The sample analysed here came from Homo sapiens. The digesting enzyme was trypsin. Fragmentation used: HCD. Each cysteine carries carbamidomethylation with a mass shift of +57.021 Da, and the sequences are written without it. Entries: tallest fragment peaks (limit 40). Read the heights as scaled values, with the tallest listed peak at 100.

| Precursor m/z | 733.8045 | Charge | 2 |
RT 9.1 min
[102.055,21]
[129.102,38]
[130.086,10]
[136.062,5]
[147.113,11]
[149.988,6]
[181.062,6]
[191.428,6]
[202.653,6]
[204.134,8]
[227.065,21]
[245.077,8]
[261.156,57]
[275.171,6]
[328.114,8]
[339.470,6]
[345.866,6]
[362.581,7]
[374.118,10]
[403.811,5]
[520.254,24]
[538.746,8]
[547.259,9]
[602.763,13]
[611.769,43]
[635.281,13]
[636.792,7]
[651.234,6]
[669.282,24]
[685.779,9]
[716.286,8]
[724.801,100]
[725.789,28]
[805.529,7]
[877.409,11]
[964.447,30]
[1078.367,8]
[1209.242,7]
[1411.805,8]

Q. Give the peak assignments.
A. 147.113 (y1), 204.134 (y2), 261.156 (y3), 520.254 (y5), 635.281 (y6), 877.409 (y8), 964.447 (y9), 547.259 (y10^2+), 611.769 (y11^2+), 669.282 (y12^2+), 245.077 (b2), 374.118 (b3), 129.102 (y1-18), 130.086 (y1-17), 538.746 (y10-17^2+), 602.763 (y11-18^2+), 227.065 (b2-18), 102.055 (a1), 724.801 (parent-18^2+)

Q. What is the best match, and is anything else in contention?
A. EDEESNKDCVGGK
Confidence: 90%

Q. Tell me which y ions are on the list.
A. y1, y2, y3, y5, y6, y8, y9, y10, y11 and y12.

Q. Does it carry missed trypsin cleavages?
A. After K7; 1 in total.

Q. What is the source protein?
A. E3 ubiquitin-protein ligase TRIP12 (TRIP12, Q14669), residues 1403 to 1415.

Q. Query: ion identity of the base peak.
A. Assignment for m/z 724.801: parent-18^2+, i.e. the whole peptide after loss of water.